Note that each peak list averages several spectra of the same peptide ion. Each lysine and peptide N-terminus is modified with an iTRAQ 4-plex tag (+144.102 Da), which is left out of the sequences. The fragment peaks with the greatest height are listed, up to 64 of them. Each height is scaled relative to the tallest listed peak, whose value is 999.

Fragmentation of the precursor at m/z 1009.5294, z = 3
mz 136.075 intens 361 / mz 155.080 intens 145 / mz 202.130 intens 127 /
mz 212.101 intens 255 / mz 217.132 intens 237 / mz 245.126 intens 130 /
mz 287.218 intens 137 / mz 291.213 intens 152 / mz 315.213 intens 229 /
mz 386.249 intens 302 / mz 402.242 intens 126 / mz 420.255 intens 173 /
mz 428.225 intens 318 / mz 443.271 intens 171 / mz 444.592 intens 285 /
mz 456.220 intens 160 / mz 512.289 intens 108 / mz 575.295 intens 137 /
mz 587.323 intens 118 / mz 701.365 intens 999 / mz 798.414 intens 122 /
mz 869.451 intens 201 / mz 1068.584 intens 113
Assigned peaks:
701.365 → b7
136.075 → imm Y
386.249 → b3
212.101 → int. NP
217.132 → int. PF-28
315.213 → b2
869.451 → b9
420.255 → y2
443.271 → b4
456.220 → int. PGGPF
291.213 → y1
155.080 → int. PG
287.218 → a2
245.126 → int. PF
202.130 → b1
402.242 → y2-18
798.414 → b8
587.323 → b6
1068.584 → y7
512.289 → b5-18
Proposed peptides:
1. GLAGSGNPAYPGGPFFNPLGFGKDEK 90%
Molecular formula: C132[13C]9H208N33[15N]3O38; Monoisotopic mass: 3025.5663 Da; Bonds covered: 11 of 25; Organism: Arabidopsis thaliana

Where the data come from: The biological material was derived from Arabidopsis thaliana. Which fragmentation method? HCD.